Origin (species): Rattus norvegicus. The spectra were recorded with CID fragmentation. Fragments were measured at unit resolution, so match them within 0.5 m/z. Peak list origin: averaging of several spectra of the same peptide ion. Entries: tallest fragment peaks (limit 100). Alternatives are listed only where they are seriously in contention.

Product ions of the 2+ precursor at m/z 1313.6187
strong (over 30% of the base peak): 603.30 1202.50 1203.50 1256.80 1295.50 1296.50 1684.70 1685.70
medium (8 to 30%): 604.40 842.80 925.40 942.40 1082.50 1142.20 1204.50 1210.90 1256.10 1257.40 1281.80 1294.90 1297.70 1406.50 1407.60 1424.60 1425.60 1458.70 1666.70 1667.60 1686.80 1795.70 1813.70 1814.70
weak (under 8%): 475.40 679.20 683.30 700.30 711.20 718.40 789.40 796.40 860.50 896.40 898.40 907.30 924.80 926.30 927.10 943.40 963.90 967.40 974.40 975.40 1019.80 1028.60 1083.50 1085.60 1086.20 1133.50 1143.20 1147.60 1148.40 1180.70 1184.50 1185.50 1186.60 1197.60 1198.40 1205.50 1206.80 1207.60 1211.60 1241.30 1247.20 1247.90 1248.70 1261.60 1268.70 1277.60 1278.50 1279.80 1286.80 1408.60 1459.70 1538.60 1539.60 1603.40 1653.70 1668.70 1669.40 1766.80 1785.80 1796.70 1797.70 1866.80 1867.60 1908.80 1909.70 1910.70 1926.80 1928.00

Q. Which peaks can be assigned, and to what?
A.
603.30 y7
718.40 y8 +D
789.40 y9 +A
860.50 y10 +A
974.40 y11 +N
1202.50 y13 +PM
1458.70 y15 +KQ
1684.70 y17 +PE
842.80 y17^2+
1813.70 y18 +E
1926.80 y19 +L
963.90 y19^2+
1028.60 y20^2+ +E
1085.60 y21^2+ +N
1142.20 y22^2+ +L
1256.10 y24^2+ +VE
942.40 b8
1296.50 b11 +PEK
1424.60 b12 +Q
1766.80 b15 +PMN
1184.50 y13-H2O
1185.50 y13-NH3
1666.70 y17-H2O
1667.60 y17-NH3
1795.70 y18-H2O
683.30 b6-NH3
796.40 b7-NH3
925.40 b8-NH3
1278.50 b11-H2O
1406.50 b12-H2O
1407.60 b12-NH3
1268.70 a11
604.40 y7 iso1
926.30 b8-NH3 iso1
943.40 b8 iso1
975.40 y11 iso1
1186.60 y13-NH3 iso1
1203.50 y13 iso1
1297.70 b11 iso1
1408.60 b12-NH3 iso1
1425.60 b12 iso1
1459.70 y15 iso1
1668.70 y17-NH3 iso1
1685.70 y17 iso1
1814.70 y18 iso1
1928.00 y19 iso1

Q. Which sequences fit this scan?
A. DVELNELEPEKQPMNAADGAAAGEK
Posterior probability: 99%
Other contenders: none found

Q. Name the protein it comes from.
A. Amino acid transporter heavy chain SLC3A2 (Slc3a2, Q794F9), residues 11 to 35.